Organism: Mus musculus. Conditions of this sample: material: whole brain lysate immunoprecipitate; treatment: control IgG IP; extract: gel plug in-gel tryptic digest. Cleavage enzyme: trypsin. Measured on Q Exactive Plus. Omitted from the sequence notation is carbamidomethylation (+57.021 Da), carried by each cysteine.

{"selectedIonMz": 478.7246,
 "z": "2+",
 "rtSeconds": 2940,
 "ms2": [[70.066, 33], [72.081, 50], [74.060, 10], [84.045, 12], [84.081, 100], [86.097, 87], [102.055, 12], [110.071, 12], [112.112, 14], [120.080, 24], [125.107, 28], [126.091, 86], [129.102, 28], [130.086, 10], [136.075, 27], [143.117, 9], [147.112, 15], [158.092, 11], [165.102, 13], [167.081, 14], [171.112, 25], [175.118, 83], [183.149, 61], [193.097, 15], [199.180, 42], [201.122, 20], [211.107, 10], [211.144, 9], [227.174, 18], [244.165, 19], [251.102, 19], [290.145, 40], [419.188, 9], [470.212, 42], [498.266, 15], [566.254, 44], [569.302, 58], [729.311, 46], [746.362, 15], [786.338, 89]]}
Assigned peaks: 175.12 is y1+; 290.15 is y2+; 419.19 is y3+; 566.25 is y4+; 729.31 is y5+; 786.34 is y6+; 171.11 is b1+; 158.09 is y1-NH3+; 211.11 is b2-NH3+; 143.12 is a1+; 470.21 is p-NH3++; 84.05 is Imm-E-H2O; 84.08 is Imm-K-NH3; 102.06 is Imm-E; 120.08 is Imm-F; 136.08 is Imm-Y
Leading candidate: [+42.0106]-KGYFEDR
ID confidence: 90%
Alternatives: none
Molecular formula: C43H61N11O14; Monoisotopic mass: 955.4399 Da; Error: -5.5 ppm; Share of listed intensity explained: 46%; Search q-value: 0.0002; Measured neutral mass: 955.435 Da